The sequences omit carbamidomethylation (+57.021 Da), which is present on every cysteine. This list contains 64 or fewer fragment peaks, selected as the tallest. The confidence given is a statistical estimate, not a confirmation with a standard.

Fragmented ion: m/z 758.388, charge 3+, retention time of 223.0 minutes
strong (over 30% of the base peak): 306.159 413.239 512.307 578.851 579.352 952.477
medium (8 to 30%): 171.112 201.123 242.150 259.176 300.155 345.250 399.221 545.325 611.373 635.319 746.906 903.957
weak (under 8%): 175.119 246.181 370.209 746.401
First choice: LGAQPPNEFVALDHLLHDMR
Match confidence: 0.90
Modifications: none
Monoisotopic mass: 2272.1423 Da
Bonds covered: 6 of 19
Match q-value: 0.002
From protein: Xaa-Pro aminopeptidase (pepP, Q88CI1)
Neutral mass: 2272.142 Da
Identified fragments: 175.119 y1+, 306.159 y2+, 903.957 y15++, 952.477 y16++, 171.112 b2+, 242.150 b3+, 370.209 b4+, 300.155 internal-ALD, 399.221 internal-VALD

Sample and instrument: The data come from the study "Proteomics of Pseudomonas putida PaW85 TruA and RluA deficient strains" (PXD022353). Taxonomy: Pseudomonas putida KT2440. The sample: strain: PaW85 (KT2440 isogenic); material: whole cells; genotype: wild type; medium: M9 glucose + casamino acids; time: mid-log phase. Digestion: trypsin. For these measurements the instrument was LTQ Orbitrap XL.